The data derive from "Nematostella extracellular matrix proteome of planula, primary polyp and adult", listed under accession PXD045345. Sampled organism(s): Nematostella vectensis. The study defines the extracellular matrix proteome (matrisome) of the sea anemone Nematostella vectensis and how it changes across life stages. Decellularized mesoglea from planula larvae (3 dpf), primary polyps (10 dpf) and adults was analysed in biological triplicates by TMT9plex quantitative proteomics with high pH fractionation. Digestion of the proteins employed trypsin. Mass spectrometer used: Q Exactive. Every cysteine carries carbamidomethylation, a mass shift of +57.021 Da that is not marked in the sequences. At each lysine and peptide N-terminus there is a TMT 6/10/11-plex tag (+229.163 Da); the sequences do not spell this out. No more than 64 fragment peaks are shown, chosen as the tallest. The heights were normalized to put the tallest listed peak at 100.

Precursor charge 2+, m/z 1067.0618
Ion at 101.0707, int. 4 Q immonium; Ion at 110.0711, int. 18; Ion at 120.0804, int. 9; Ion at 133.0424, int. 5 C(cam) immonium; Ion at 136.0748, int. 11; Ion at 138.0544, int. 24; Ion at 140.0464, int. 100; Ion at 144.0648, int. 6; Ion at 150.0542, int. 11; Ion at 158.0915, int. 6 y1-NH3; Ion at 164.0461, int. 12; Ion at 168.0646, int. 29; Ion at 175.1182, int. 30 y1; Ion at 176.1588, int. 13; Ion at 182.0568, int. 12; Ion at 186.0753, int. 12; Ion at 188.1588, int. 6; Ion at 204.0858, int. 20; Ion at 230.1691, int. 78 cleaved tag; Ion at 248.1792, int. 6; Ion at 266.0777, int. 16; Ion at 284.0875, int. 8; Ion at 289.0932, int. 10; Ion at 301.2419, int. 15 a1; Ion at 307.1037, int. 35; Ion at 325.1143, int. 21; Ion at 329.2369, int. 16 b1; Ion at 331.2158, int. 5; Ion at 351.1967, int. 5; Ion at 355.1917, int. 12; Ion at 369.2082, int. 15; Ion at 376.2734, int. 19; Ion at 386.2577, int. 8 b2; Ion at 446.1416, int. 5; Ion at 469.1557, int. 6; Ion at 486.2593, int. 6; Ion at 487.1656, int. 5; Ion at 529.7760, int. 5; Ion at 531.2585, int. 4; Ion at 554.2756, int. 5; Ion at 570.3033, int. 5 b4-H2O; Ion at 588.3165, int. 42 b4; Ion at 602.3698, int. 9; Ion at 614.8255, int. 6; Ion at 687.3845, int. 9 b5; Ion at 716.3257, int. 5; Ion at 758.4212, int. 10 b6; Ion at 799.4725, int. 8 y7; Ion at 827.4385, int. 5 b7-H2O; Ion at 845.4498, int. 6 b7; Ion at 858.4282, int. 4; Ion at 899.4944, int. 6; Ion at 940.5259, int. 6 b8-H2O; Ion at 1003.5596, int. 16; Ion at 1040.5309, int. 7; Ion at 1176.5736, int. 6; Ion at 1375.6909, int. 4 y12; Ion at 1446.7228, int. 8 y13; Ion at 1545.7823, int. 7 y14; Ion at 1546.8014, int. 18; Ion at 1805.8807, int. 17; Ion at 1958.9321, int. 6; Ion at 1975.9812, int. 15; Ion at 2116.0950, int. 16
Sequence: VGSDVASLCSEAALQQIR [probable]
Molecular formula: C86[13C]4H154N25[15N]O31S; Backbone bonds with an ion: 8 of 17; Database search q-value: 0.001; Organism: Nematostella vectensis; Observed mass: 2132.109 Da; Specificity: one end was not made by the enzyme; Stretches of unproven order: S3-D4, L8-E11, A12-I17